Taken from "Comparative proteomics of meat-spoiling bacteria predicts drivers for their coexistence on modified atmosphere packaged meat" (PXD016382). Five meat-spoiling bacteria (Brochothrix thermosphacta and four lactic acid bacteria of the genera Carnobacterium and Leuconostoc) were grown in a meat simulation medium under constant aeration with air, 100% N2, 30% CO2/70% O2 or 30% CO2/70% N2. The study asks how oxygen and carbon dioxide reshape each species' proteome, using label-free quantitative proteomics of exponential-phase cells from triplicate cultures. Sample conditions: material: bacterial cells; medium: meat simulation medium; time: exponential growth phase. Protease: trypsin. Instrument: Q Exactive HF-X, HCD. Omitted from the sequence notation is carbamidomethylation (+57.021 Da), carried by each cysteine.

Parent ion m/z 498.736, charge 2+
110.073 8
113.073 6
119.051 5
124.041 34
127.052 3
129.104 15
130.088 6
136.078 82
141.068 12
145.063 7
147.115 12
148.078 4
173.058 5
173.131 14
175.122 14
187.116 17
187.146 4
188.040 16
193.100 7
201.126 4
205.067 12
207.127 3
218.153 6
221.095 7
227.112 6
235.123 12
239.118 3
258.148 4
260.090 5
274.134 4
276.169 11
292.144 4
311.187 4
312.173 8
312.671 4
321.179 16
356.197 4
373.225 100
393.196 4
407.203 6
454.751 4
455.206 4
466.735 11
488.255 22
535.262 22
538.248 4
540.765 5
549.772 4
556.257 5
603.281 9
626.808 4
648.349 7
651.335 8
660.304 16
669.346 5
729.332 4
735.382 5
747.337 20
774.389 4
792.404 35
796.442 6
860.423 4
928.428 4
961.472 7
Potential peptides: {"GM[Oxidation]GSLGAMEK": "99%"}
Mods: oxidation on M2; Theoretical neutral mass: 995.4416 Da; Share of listed intensity explained: 21%; Backbone bonds with an ion: 6 of 9; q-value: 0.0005; Precursor neutral mass: 995.457 Da; Residues the ladder does not order: G1-M2, G6-A7, M8-E9
Explained peaks: [(147.12, "y1"), (407.20, "y3"), (535.26, "y5"), (648.35, "y6"), (735.38, "y7"), (792.40, "y8"), (205.07, "b2"), (129.10, "y1-H2O"), (130.09, "y1-NH3"), (258.15, "y2-H2O"), (774.39, "y8-H2O"), (141.07, "b2-CH4SO"), (466.74, "precursor-CH4SO^2")]